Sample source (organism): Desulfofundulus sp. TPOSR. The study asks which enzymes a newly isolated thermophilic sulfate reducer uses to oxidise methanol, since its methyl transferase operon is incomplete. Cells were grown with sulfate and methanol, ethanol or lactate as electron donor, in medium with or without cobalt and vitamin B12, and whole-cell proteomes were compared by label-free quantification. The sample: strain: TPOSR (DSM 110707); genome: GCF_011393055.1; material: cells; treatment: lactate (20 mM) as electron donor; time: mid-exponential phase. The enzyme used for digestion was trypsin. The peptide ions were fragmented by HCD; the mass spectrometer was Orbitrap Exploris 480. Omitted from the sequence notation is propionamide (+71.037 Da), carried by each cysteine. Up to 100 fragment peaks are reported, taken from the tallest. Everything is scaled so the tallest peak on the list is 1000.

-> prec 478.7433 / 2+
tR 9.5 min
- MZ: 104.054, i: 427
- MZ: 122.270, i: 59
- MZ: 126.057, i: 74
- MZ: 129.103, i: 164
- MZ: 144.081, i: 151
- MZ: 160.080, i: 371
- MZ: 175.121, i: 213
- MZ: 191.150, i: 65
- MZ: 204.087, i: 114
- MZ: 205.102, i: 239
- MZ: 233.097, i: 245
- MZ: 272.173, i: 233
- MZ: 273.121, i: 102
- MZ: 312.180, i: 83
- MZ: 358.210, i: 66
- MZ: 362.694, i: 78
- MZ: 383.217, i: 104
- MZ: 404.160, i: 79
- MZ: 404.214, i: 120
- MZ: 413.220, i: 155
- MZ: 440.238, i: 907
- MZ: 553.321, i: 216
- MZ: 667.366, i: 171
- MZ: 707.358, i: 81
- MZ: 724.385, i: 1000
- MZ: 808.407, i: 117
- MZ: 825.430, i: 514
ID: MTGNIGAHR (confidence 99%)
Mods: none
Calculated mass: 955.4658 Da
Precursor error: +6.5 ppm
Share of listed intensity explained: 79%
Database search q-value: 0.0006
Measured neutral mass: 955.472 Da
Identified fragments: 104.054 [imm(M)], 175.121 [y1], 205.102 [a2], 233.097 [b2], 273.121 [internal-TGN], 312.180 [y2], 362.694 [y7^2], 383.217 [y3], 404.160 [b4], 404.214 [y8-18^2], 413.220 [y8^2], 440.238 [y4], 553.321 [y5], 667.366 [y6], 707.358 [y7-17], 724.385 [y7], 808.407 [y8-17], 825.430 [y8]